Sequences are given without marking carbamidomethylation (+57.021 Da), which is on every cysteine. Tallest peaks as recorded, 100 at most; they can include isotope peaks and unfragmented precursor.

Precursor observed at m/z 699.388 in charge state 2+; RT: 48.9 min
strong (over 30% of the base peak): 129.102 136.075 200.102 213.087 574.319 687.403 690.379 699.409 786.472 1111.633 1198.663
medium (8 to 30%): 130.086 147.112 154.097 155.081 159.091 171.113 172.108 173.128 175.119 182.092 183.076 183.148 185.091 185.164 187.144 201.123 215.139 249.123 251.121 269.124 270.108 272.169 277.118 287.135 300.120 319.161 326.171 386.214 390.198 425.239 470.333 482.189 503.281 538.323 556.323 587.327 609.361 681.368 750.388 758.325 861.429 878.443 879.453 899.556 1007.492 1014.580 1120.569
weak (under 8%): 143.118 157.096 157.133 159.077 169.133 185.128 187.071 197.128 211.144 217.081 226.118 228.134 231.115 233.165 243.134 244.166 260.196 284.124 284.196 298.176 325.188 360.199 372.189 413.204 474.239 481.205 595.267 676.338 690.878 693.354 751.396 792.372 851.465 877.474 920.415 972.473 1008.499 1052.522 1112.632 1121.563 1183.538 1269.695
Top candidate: QASPN[+0.9840]IVIALAGN[+0.9840]K, probability 0.99
Theoretical neutral mass: 1396.7562 Da
Explained intensity: 55%
Precursor neutral mass: 1396.761 Da
Matched peaks: 147.112 = y1, 319.161 = y3, 390.198 = y4, 503.281 = y5, 574.319 = y6, 687.403 = y7, 786.472 = y8, 899.556 = y9, 1014.580 = y10, 1111.633 = y11, 556.323 = y11++, 1198.663 = y12, 1269.695 = y13, 200.102 = b2, 287.135 = b3, 129.102 = y1-H2O, 130.086 = y1-NH3, 372.189 = y4-H2O, 182.092 = b2-H2O, 183.076 = b2-NH3, 269.124 = b3-H2O, 270.108 = b3-NH3, 481.205 = b5-H2O, 482.189 = b5-NH3, 595.267 = b6-NH3, 693.354 = b7-H2O, 877.474 = b9-H2O, 172.108 = a2, 690.379 = precursor-H2O++, 157.096 = int. SP-CO, 157.133 = int. IA-CO, 159.077 = int. AS, 185.091 = int. SP, 185.128 = int. IA, 213.087 = int. PN[+0.9840], 284.196 = int. VIA, 300.120 = int. SPN[+0.9840], 326.171 = int. PN[+0.9840]I, 413.204 = int. SPN[+0.9840]I, 425.239 = int. PN[+0.9840]IV, 538.323 = int. PN[+0.9840]IVI, 609.361 = int. PN[+0.9840]IVIA, 690.878 = precursor-H2O++ isotope, 1112.632 = y11 isotope

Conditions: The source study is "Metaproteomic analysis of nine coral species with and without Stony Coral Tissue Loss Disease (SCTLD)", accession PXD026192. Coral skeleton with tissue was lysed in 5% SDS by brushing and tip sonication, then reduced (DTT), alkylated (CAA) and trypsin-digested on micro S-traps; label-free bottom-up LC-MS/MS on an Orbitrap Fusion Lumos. The sample: organism: Dichocoenia stokesii; material: coral nubbin (tissue with skeleton). Cleavage enzyme: trypsin. MS/MS acquired on Orbitrap Fusion Lumos.